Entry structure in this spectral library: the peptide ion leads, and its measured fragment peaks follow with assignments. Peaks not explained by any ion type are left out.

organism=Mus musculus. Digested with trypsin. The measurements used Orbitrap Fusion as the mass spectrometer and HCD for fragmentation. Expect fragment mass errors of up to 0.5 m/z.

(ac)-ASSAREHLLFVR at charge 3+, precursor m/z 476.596
157.1/10 = y_1-H2O
173.1/25 = a_2
175.1/28 = y_1
201.1/13 = b_2
257.1/5 = y_2-NH3
391.4/32 = b_7²⁺
421.2/29 = y_3
439.0/18 = y_11³⁺ or b_8-H2O²⁺
447.8/13 = b_8²⁺
504.4/6 = b_9²⁺
534.3/47 = y_4
570.9/17 = y_9²⁺
614.5/44 = y_10²⁺
644.2/12 = b_6
647.4/21 = y_5
658.0/100 = y_11²⁺
781.4/24 = b_7
784.5/6 = y_6
894.4/4 = b_8
913.7/5 = y_7
914.7/1 = y_7 isotope
1140.7/1 = y_9
How sure: 0.99

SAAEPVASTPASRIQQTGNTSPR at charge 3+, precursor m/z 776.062
157.0/43 = y_1-H2O
159.0/32 = b_2
230.1/21 = b_3
359.2/8 = y_3 or b_4
670.0/7 = b_14²⁺
748.1/13 = y_14-H2O²⁺
756.9/28 = y_14²⁺
851.1/38 = y_16²⁺
860.4/13 = y_8
886.4/54 = y_17²⁺
936.1/25 = y_18²⁺
984.6/100 = y_19²⁺ or b_20²⁺
1049.0/8 = y_20²⁺
How sure: 0.99

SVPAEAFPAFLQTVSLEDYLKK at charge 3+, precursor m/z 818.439
129.2/10 = y_1-H2O
159.1/26 = a_2
169.1/28 = b_2-H2O
187.1/9 = b_2
666.6/10 = y_5
684.4/11 = b_7-H2O
756.6/100 = y_20³⁺
792.4/15 = y_13²⁺
876.7/67 = y_15²⁺
891.5/14 = y_7-NH3
950.3/30 = y_16²⁺
985.7/21 = y_17²⁺
995.5/30 = y_8
996.5/15 = y_8 isotope
1050.2/34 = y_18²⁺
1085.8/24 = y_19²⁺
1094.6/11 = y_9
1134.3/26 = y_20²⁺
1195.7/14 = y_10
1196.7/9 = y_10 isotope
1323.7/10 = y_11
How sure: 0.99